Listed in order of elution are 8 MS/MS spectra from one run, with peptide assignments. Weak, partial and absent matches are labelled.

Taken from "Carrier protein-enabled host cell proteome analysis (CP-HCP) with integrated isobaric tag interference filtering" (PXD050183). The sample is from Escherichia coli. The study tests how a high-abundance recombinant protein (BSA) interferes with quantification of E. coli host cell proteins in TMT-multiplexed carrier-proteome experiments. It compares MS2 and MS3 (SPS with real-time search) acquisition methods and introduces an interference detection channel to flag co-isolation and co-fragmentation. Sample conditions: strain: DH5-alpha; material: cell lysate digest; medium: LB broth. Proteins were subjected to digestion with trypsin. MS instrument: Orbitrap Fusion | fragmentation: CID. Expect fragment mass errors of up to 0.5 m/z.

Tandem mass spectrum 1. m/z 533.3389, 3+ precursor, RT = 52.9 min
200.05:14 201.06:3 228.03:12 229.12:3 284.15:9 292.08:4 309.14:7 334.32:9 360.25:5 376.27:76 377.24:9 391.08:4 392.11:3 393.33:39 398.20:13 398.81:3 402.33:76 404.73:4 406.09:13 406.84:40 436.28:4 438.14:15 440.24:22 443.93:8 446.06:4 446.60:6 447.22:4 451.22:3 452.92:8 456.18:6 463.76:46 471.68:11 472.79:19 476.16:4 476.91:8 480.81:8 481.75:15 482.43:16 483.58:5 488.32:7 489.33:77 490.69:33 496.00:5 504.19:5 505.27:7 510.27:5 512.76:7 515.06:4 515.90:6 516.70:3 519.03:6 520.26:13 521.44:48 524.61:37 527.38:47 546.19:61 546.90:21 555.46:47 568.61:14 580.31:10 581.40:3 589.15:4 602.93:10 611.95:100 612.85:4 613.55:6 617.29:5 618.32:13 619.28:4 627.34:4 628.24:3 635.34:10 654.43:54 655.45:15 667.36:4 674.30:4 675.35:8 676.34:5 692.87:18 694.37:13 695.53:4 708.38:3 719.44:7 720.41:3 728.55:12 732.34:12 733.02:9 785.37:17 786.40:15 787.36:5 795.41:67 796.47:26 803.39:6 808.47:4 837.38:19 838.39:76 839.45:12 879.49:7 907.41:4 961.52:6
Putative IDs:
  [TMT6plex]-ITPLPGATELK[TMT6plex] (confident, 99%)
Cleavages seen: 6 of 10
Measured neutral mass: 1596.995 Da
Peptide ends: one end was not made by the enzyme
Order not shown by the fragments: I1-L4, P5-G6
Marked peaks:
m/z 376.27: y1
m/z 377.24: y1 M+1
m/z 440.24: b7++
m/z 472.79: y7++
m/z 481.75: b8-H2O++
m/z 489.33: y2
m/z 490.69: b8++
m/z 527.38: precursor-H2O+++
m/z 555.46: b9++
m/z 602.93: b10-H2O++
m/z 611.95: b10++
m/z 618.32: y3
m/z 619.28: y3 M+1
m/z 654.43: b4
m/z 655.45: b4 M+1
m/z 719.44: y4
m/z 720.41: y4 M+1
m/z 808.47: b6
m/z 879.49: b7

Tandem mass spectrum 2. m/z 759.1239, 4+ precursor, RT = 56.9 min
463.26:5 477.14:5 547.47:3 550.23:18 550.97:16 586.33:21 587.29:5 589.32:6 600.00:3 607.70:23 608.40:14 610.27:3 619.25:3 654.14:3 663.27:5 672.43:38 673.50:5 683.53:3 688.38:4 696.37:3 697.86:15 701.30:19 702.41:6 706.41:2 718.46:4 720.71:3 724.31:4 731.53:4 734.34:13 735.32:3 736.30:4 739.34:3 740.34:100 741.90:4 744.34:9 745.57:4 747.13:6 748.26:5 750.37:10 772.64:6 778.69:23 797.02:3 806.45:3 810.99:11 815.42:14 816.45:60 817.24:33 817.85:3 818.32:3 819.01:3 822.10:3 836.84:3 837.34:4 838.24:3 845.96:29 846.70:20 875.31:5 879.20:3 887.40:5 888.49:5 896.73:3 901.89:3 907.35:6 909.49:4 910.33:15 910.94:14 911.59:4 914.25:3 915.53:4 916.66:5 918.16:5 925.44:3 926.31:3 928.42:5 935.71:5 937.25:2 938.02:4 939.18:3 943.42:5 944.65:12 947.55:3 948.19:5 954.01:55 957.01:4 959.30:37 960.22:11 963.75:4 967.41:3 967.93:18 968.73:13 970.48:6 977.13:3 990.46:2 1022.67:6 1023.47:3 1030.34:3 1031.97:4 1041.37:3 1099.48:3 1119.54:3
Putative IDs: no confident match
Measured neutral mass: 3032.466 Da

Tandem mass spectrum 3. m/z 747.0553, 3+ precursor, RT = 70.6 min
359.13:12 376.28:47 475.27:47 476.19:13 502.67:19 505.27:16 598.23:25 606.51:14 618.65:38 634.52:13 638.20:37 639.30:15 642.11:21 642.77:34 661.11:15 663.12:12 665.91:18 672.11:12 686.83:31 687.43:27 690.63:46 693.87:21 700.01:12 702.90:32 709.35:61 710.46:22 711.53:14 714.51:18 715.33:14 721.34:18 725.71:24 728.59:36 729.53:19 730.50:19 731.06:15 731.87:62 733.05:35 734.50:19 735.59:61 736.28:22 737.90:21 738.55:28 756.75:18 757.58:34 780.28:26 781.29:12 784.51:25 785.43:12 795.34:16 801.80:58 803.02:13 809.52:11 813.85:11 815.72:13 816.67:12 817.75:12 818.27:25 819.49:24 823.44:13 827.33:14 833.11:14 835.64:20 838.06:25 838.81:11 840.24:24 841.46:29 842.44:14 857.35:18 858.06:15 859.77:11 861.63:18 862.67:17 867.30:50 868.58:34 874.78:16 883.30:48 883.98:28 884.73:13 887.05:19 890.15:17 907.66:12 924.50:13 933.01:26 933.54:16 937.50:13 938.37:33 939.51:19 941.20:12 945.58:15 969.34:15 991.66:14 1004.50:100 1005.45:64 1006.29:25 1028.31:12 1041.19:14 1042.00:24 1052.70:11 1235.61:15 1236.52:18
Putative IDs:
  [TMT6plex]-AVGDVIGYPSLASAAYDQGR (probable, 90%)
Cleavages seen: 9 of 19
Measured neutral mass: 2238.144 Da
Peptide ends: one end was not made by the enzyme
Order not shown by the fragments: A1-I6, P9-L11, D17-R20
Marked peaks:
m/z 475.27: y4
m/z 476.19: y4 M+1
m/z 618.65: y12++
m/z 638.20: y5
m/z 639.30: y5 M+1
m/z 686.83: b12++
m/z 700.01: y13++
m/z 709.35: y6
m/z 710.46: y6 M+1
m/z 728.59: y14++
m/z 780.28: y7
m/z 781.29: y7 M+1
m/z 784.51: b6
m/z 785.43: b6 M+1
m/z 801.80: b15++
m/z 823.44: b7-H2O
m/z 841.46: b7
m/z 842.44: b7 M+1
m/z 867.30: y8
m/z 938.37: y9
m/z 939.51: y9 M+1
m/z 1004.50: b8 or b18++
m/z 1235.61: y12

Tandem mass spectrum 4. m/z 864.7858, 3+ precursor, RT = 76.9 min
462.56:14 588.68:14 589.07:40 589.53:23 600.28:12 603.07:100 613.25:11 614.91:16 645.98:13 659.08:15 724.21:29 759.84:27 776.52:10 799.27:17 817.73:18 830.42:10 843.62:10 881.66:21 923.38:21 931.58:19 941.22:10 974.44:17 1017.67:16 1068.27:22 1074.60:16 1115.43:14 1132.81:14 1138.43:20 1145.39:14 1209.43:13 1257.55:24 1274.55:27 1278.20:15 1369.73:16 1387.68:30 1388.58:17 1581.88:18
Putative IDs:
  [TMT6plex]-ALWN[Deamidated]QPAGHLEADETLVEAAAR (possible, 60%)
  [TMT6plex]-ALWNQ[Deamidated]PAGHLEADETLVEAAAR (unlikely, 35%)
Too few site-determining ions to place the modification firmly.
Measured neutral mass: 2591.336 Da
Marked peaks, taking the likeliest candidate:
m/z 600.28: b3
m/z 603.07: b9++
m/z 724.21: b11++
m/z 759.84: b12++
m/z 817.73: b13++ or y16-H2O++
m/z 830.42: y8
m/z 843.62: b5
m/z 923.38: b6-NH3 or b15-H2O++
m/z 1074.60: y10
m/z 1145.39: y11
m/z 1209.43: b21++
m/z 1257.55: y12-NH3
m/z 1274.55: y12
m/z 1387.68: y13
m/z 1388.58: y13 M+1
m/z 1581.88: y15

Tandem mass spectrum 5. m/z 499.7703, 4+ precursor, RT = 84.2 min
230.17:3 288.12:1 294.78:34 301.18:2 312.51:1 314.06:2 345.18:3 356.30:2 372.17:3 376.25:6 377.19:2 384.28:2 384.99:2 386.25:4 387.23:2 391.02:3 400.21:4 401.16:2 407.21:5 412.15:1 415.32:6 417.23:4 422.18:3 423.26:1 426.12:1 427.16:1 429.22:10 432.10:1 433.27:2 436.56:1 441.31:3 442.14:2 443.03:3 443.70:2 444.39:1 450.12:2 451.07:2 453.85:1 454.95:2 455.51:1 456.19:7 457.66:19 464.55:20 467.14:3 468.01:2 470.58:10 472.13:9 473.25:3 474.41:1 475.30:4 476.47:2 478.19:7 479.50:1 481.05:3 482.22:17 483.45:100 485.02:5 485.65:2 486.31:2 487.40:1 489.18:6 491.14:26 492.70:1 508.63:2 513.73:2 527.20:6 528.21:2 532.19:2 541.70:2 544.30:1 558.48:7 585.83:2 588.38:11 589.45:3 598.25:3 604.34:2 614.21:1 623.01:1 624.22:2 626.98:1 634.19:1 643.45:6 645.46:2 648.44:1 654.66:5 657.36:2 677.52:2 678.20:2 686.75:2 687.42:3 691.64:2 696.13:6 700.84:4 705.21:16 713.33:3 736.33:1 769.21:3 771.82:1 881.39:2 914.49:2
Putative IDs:
  FGGYAQSGLLAEITPDK[TMT6plex] (likely, 75%)
Measured neutral mass: 1995.052 Da
Marked peaks:
m/z 294.78: y3++
m/z 376.25: y1
m/z 377.19: y1 M+1
m/z 491.14: y2
m/z 588.38: y3
m/z 589.45: y3 M+1
m/z 705.21: b14++
m/z 881.39: b9

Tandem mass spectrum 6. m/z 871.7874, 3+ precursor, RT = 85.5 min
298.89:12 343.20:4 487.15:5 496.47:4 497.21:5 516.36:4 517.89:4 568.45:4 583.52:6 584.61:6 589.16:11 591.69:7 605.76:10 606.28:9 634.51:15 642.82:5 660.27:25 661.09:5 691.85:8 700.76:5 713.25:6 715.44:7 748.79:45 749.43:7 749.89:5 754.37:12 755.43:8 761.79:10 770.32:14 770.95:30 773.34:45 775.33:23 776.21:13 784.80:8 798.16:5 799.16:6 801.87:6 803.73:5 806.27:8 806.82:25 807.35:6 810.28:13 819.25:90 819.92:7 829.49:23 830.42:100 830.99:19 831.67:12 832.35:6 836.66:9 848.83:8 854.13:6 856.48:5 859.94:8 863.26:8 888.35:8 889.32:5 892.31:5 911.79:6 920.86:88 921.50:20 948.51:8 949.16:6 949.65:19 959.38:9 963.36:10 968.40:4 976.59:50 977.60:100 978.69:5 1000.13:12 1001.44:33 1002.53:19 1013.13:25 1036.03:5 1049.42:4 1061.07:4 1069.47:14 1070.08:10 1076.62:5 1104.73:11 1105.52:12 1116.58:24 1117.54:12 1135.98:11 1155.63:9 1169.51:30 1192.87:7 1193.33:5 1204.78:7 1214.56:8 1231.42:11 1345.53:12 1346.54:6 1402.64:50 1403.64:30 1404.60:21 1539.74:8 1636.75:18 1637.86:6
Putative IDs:
  [TMT6plex]-IATVTN[Deamidated]FPHGNDDIDIALAETR (possible, 60%)
  [TMT6plex]-IATVTNFPHGN[Deamidated]DDIDIALAETR (unlikely, 30%)
Too few site-determining ions to place the modification firmly.
Measured neutral mass: 2612.340 Da
Marked peaks, taking the likeliest candidate:
m/z 343.20: b1
m/z 497.21: b3-H2O
m/z 589.16: y5
m/z 606.28: b9++
m/z 660.27: y6
m/z 661.09: y6 M+1
m/z 691.85: b11++
m/z 715.44: b5
m/z 749.43: b12++
m/z 761.79: y14-NH3++ or y14-H2O++
m/z 770.32: y14++
m/z 773.34: y7
m/z 806.82: b13++
m/z 819.25: y15++
m/z 830.42: b6
m/z 888.35: y8
m/z 889.32: y8 M+1
m/z 892.31: y16++
m/z 920.86: b15++
m/z 968.40: b16-H2O++
m/z 977.60: b16++ or b7
m/z 1001.44: y9
m/z 1002.53: y9 M+1
m/z 1013.13: b17++
m/z 1069.47: b18++
m/z 1105.52: b19++
m/z 1116.58: y10
m/z 1117.54: y10 M+1
m/z 1135.98: y21++
m/z 1169.51: b20++
m/z 1214.56: y11-NH3
m/z 1345.53: y12
m/z 1346.54: y12 M+1
m/z 1402.64: y13
m/z 1403.64: y13 M+1
m/z 1539.74: y14
m/z 1636.75: y15
m/z 1637.86: y15 M+1

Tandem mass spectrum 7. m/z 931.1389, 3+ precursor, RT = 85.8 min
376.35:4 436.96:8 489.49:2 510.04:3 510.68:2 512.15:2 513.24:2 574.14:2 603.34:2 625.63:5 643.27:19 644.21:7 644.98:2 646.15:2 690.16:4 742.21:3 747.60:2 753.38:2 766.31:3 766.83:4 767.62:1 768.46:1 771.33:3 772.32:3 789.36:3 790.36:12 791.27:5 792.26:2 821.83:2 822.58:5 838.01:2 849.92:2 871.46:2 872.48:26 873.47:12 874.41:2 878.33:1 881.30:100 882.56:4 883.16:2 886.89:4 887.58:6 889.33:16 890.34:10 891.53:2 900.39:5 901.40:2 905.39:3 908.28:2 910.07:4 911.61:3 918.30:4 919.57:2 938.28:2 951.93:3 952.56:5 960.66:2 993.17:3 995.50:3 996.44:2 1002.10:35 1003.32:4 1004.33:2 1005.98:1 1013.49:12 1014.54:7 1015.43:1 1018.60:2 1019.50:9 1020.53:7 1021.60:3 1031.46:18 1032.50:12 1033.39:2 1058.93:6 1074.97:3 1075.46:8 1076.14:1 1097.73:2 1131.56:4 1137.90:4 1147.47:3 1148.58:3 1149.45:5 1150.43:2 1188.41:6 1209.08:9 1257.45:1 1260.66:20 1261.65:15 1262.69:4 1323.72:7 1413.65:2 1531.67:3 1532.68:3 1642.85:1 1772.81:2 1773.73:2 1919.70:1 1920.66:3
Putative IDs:
  TTDVTGTIELPEGVEMVM[Oxidation]PGDNIK[TMT6plex] (confident, 98%)
Cleavages seen: 9 of 23
Measured neutral mass: 2790.395 Da
Order not shown by the fragments: T1-I8, P11-V14, E15-V17, P19-D21
Marked peaks:
m/z 376.35: y1
m/z 436.96: y6++
m/z 489.49: y2
m/z 603.34: y3
m/z 771.33: b8-H2O
m/z 789.36: b8
m/z 872.48: y6
m/z 873.47: y6 M+1
m/z 881.30: y14++
m/z 886.89: b17++
m/z 900.39: b9-H2O
m/z 901.40: b9-H2O M+1
m/z 918.30: b9
m/z 960.66: b18++
m/z 1002.10: y16++
m/z 1013.49: b10-H2O
m/z 1014.54: b10-H2O M+1
m/z 1019.50: y7
m/z 1020.53: y7 M+1
m/z 1031.46: b10
m/z 1032.50: b10 M+1
m/z 1413.65: b14
m/z 1772.81: b17
m/z 1773.73: b17 M+1

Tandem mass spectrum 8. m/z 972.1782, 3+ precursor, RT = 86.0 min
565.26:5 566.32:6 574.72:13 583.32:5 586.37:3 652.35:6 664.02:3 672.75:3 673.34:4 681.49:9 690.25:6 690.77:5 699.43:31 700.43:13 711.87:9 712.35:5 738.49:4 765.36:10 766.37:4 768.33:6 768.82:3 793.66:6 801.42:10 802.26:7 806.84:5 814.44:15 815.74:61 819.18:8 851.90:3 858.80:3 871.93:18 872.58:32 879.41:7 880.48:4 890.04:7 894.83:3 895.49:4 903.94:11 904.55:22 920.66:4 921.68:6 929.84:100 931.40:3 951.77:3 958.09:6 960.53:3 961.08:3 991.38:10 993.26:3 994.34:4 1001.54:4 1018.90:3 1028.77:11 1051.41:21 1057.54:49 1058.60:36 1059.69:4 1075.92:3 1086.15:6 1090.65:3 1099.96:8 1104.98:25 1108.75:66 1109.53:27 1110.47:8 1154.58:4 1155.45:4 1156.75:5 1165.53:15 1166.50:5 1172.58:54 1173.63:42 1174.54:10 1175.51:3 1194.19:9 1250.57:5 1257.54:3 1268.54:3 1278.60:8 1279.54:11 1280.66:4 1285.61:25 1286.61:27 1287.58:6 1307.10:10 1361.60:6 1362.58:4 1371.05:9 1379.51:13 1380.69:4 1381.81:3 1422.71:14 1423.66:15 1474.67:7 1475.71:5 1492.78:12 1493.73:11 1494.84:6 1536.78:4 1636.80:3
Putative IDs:
  [TMT6plex]-ATYSINNDGITLHLN[Deamidated]GADDLGLIQR (probable, 90%)
Cleavages seen: 16 of 24
Measured neutral mass: 2913.513 Da
Order not shown by the fragments: A1-Y3, N7-D8, T11-L12, A17-D18, G21-Q24
Marked peaks:
m/z 565.26: b3
m/z 586.37: y5
m/z 652.35: b4
m/z 681.49: y6-H2O or b11-H2O++
m/z 699.43: y6
m/z 700.43: y6 M+1
m/z 711.87: y13++
m/z 765.36: b5
m/z 766.37: b5 M+1
m/z 814.44: y7
m/z 815.74: b13++
m/z 871.93: b14++
m/z 879.41: b6
m/z 880.48: b6 M+1
m/z 903.94: y17++
m/z 929.84: b15++
m/z 958.09: b16++
m/z 1051.41: b18++
m/z 1057.54: y10
m/z 1058.60: y10 M+1
m/z 1099.96: b19-NH3++ or b19-H2O++
m/z 1108.75: b19++
m/z 1154.58: y11-H2O
m/z 1165.53: b9
m/z 1166.50: b9 M+1
m/z 1172.58: y11
m/z 1173.63: y11 M+1
m/z 1278.60: b10
m/z 1285.61: y12
m/z 1371.05: b24++
m/z 1422.71: y13
m/z 1423.66: y13 M+1
m/z 1492.78: b12
m/z 1493.73: b12 M+1
m/z 1636.80: y15